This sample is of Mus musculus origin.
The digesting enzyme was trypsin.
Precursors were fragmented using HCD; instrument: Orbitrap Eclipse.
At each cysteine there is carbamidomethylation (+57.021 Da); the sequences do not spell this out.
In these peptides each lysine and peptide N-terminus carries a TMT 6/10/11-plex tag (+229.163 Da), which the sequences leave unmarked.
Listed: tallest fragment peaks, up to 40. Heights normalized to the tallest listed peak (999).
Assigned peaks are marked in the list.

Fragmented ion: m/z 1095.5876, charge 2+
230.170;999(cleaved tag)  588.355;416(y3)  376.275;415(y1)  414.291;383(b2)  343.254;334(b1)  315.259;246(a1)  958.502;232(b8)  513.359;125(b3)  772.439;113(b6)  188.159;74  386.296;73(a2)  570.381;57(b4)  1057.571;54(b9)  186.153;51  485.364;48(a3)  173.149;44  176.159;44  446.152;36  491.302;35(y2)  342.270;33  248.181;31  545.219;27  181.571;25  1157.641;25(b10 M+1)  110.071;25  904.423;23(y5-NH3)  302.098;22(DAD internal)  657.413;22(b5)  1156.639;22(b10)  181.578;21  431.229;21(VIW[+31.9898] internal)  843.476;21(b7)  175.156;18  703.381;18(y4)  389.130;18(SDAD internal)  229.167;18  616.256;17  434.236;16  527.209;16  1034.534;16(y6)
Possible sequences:
1. IAVGSDADVVIW[+31.9898]DPDK	0.90
PTMs: dioxidation on W12
Chemical formula: C92[13C]8H158N20[15N]2O32
Calculated mass: 2189.1622 Da
Intensity explained: 88%
Bonds covered: 14 of 15
From protein: Dihydropyrimidinase-related protein 1 (Crmp1, P97427)
Protein positions: 401-416
Species: Mus musculus
Residues the ladder does not order: I11-W12